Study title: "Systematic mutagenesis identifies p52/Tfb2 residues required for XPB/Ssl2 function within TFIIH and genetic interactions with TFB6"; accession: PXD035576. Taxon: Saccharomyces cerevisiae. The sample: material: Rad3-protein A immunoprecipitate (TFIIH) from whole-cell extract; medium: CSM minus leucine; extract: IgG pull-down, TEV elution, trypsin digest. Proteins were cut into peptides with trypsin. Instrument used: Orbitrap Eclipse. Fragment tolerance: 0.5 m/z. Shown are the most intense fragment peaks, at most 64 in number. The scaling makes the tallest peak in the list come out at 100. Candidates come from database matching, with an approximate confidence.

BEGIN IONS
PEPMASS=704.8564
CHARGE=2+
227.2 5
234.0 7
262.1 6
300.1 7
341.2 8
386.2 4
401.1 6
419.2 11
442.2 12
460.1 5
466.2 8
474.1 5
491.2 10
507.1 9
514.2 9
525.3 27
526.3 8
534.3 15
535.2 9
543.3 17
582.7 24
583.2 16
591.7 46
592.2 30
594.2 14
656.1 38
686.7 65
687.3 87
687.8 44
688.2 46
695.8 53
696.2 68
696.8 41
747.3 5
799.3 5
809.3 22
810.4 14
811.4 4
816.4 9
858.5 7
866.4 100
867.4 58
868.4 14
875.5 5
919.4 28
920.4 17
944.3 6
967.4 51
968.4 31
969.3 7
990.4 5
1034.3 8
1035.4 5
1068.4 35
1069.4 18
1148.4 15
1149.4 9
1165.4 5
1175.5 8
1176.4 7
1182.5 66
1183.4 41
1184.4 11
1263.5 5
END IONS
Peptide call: LINTTGFQDGGASK [99%]
Modified residues: none | Molecular formula: C60H97N17O22 | Error: -0.8 ppm | Matched intensity: 54% | Source protein: DNA repair protein RAD2 (RAD2, P07276) | Organism: Saccharomyces cerevisiae | Observed mass: 1407.698 Da | Stretches of unproven order: G10-A12, S13-K14
Assignments:
866.4 → y9
696.2 → p-H2O++
1182.5 → y12
867.4 → y9 iso1
967.4 → y10
591.7 → y12++
1183.4 → y12 iso1
1068.4 → y11
968.4 → y10 iso1
525.3 → b5-H2O
582.7 → y12-H2O++
809.3 → y8
1069.4 → y11 iso1
543.3 → b5
583.2 → b6-NH3
534.3 → y6
810.4 → y8 iso1
442.2 → b4
419.2 → y5
341.2 → b3
1175.5 → b12
234.0 → y2
1176.4 → b12 iso1
858.5 → b8-NH3
401.1 → y5-H2O
227.2 → b2
1165.4 → y12-NH3
990.4 → b9
875.5 → b8
747.3 → b7